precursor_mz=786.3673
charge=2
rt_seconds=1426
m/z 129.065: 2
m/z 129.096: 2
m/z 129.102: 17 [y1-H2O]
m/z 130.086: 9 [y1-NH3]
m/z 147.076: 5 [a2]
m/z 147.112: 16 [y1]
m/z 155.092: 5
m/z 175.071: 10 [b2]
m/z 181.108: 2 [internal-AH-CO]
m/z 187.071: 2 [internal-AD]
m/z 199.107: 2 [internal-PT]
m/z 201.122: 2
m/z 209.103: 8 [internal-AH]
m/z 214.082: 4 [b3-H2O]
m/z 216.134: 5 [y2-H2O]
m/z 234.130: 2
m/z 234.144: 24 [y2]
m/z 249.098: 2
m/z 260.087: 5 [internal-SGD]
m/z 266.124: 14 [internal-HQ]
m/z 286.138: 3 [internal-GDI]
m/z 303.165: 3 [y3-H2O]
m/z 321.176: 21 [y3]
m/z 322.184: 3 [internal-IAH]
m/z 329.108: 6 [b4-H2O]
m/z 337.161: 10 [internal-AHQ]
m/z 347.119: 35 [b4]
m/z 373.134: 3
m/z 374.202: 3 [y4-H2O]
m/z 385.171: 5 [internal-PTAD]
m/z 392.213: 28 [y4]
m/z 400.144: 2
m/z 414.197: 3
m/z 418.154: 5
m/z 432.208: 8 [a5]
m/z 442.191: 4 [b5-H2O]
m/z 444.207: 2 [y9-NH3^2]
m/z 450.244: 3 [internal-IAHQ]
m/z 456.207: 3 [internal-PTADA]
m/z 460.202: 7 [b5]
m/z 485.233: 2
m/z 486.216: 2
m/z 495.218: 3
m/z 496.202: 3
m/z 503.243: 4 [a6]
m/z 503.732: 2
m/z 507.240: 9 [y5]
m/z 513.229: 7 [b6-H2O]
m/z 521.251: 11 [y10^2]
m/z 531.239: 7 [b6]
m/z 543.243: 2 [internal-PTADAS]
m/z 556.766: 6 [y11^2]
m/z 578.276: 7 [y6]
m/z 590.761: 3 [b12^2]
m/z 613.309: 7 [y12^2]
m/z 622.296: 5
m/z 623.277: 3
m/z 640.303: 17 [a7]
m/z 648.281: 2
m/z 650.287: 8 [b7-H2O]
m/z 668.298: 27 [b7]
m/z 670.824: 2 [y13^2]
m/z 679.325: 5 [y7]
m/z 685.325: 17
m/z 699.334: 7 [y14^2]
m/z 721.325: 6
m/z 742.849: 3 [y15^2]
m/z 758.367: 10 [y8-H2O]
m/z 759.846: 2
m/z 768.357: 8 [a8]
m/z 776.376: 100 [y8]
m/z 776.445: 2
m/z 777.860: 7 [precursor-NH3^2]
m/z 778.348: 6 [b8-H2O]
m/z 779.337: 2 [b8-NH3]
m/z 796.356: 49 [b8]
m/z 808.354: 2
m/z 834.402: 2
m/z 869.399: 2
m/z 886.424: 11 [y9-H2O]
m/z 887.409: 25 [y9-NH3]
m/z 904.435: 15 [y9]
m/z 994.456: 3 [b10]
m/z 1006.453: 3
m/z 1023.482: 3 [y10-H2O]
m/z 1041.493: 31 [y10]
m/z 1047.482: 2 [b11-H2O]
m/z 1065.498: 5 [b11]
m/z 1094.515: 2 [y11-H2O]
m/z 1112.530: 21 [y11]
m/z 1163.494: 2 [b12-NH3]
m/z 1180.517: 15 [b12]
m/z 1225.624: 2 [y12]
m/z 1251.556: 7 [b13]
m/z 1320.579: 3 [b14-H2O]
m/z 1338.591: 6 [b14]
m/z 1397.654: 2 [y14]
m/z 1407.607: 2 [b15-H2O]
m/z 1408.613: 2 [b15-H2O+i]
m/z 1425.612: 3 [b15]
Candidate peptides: {"SSGDIAHQPTADASSK": 0.99}
Precursor mass error: -1.5 ppm | Intensity explained: 90% | Backbone bonds with an ion: 15 of 15 | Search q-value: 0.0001 | Species: Marchantia polymorpha | Stretches of unproven order: none

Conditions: Taxon: Marchantia polymorpha. Protease used: trypsin. Fragmentation was carried out by HCD, with Orbitrap Exploris 480 as the instrument.